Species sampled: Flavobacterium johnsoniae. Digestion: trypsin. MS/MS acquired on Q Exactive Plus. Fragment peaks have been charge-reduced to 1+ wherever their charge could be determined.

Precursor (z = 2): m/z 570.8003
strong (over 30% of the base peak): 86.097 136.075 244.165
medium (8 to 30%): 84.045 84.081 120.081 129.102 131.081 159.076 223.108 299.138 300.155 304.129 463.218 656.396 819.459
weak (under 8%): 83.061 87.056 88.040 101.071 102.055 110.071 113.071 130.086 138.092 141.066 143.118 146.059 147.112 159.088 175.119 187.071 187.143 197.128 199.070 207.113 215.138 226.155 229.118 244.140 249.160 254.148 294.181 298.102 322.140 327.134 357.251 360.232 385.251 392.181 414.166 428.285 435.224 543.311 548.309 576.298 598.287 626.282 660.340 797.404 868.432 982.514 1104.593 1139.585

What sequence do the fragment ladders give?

For the precursor at m/z 570.8003 in charge state 2+, the neutral mass is 1139.586 Da.

From the C-terminus, the y series, with water plus one proton (19.018) as its origin:
y1 147.112: +128.094 = K
y2 244.165: +97.053 = P
y3 357.251: +113.086 = L/I
y4 428.285: +71.034 = A
y5 543.311: +115.026 = D
y6 656.396: +113.085 = L/I
y7 819.459: +163.063 = Y
y8 982.514: +163.055 = Y
Difference between MH+ and the last y ion: 158.08 = a mass that would fit A + S, or G + T

b series read N-terminus first; origin at a proton (1.007):
b2 159.076: +158.069 = a mass that would fit A + S, or G + T
b3 322.140: +163.064 = Y
b5 598.287: +276.147 = a mass that would fit L/I + Y

The steps fix <gap 158.069>YYLDALPK, where a mass stands for residues that they leave open. Leu and Ile weigh the same, so both are written L.

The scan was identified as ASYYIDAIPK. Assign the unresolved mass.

158.069 Da is AS, whose residues add up to 158.069.
The whole peptide comes to 1139.586 Da, against 1139.586 measured.

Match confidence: confident, 99%
Fragment ions: 147.112 y1 | 244.165 y2 | 357.251 y3 | 428.285 y4 | 543.311 y5 | 656.396 y6 | 819.459 y7 | 982.514 y8 | 159.076 b2 | 322.140 b3 | 598.287 b5 | 129.102 y1-H2O | 130.086 y1-NH3 | 226.155 y2-H2O | 141.066 b2-H2O | 304.129 b3-H2O | 131.081 a2 | 187.071 DA internal | 229.118 ID internal | 299.138 YY-CO internal | 300.155 IDA internal | 327.134 YY internal | 392.181 YID internal | 414.166 SYY internal | 463.218 YIDA internal | 84.081 imm(K-NH3) | 86.097 imm(L/I) | 88.040 imm(D) | 136.075 imm(Y)